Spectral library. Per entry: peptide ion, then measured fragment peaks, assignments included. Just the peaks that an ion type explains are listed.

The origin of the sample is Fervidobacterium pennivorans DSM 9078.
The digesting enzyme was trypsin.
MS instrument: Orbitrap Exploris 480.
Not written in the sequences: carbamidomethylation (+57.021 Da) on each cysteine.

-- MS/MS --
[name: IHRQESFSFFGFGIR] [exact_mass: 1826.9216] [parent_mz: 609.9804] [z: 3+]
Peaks
120.081:100 <imm F>; 175.119:21 <y1>; 251.150:6 <b2>; 345.224:9 <y3>; 367.193:6 <b6-H2O^2>; 376.197:8 <b6^2>; 484.241:15 <b8-H2O^2>; 492.296:8 <y4>
493.241:10 <b8^2>; 549.314:46 <y5>; 679.350:9 <y6-NH3>; 696.382:43 <y6>; 733.381:9 <b6-H2O>; 789.396:9 <y13^2>; 843.448:18 <y7>; 857.929:7 <y14^2>
930.480:19 <y8>; 967.471:11 <b8-H2O>; 985.484:7 <b8>; 1104.562:6 <a9>; 1132.553:7 <b9>
Confidence in the match: firm, 99%

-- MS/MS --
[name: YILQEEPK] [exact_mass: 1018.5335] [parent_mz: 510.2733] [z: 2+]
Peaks
129.102:32 <y1-H2O>; 130.086:4 <y1-NH3>; 136.076:100 <imm Y>; 147.113:8 <y1>; 226.155:4 <y2-H2O>; 241.081:4 <int(EE-H2O)>; 242.150:8 <int(LQ)>; 244.165:27 <y2>
249.160:49 <a2>; 258.109:4 <int(QE)>; 259.091:10 <int(EE)>; 277.154:10 <b2>; 355.197:5 <y3-H2O>; 371.192:4 <int(LQE)>; 373.210:3 <y3>; 500.235:4 <int(LQEE)>
502.249:7 <y4>; 612.303:3 <y5-H2O>; 613.286:6 <y5-NH3>; 630.311:7 <y5>; 743.393:38 <y6>; 856.476:5 <y7>
Confidence in the match: firm, 99%